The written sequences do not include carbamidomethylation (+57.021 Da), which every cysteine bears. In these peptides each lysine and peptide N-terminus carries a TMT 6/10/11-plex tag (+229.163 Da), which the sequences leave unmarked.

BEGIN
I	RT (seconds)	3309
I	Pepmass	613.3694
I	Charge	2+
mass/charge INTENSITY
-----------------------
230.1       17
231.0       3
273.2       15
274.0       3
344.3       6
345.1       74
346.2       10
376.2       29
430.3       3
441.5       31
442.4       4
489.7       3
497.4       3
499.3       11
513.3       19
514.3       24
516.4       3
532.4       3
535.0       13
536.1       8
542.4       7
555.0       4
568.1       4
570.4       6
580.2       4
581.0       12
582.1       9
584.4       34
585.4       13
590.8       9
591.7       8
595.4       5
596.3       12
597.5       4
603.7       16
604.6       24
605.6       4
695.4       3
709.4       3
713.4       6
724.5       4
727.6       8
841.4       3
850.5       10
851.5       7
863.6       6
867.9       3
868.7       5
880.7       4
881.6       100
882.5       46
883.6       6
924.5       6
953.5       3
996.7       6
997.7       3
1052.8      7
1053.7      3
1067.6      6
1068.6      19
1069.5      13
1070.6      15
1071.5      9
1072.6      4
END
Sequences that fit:
1. DPGLTHK (confidence 98%)
Precursor error: +0.8 ppm
Bonds covered: 4 of 6
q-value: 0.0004
Taxon: Synechococcus elongatus
Precursor neutral mass: 1224.724 Da
Peak identities:
m/z 376.2: y1 +K
m/z 513.3: y2 +H
m/z 727.6: y4 +LT
m/z 881.6: y6 +PG
m/z 441.5: y6++
m/z 345.1: b1 +D
m/z 499.3: b3 +PG
m/z 713.4: b5 +LT
m/z 850.5: b6 +H
m/z 596.3: y3-H2O
m/z 709.4: y4-H2O
m/z 863.6: y6-H2O
m/z 695.4: b5-H2O
m/z 604.6: p-H2O++
m/z 851.5: b6 13C
m/z 882.5: y6 13C

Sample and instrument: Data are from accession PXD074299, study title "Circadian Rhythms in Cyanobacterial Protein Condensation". The specimen is from Synechococcus elongatus PCC 7942 = FACHB-805. Sample details: strain: PCC 7942; time: dusk; extract: insoluble pellet fraction. The peptides come from proteins digested with trypsin. Fragmentation by CID; spectra measured on Orbitrap Fusion Lumos. Expect fragment mass errors of up to 0.5 m/z.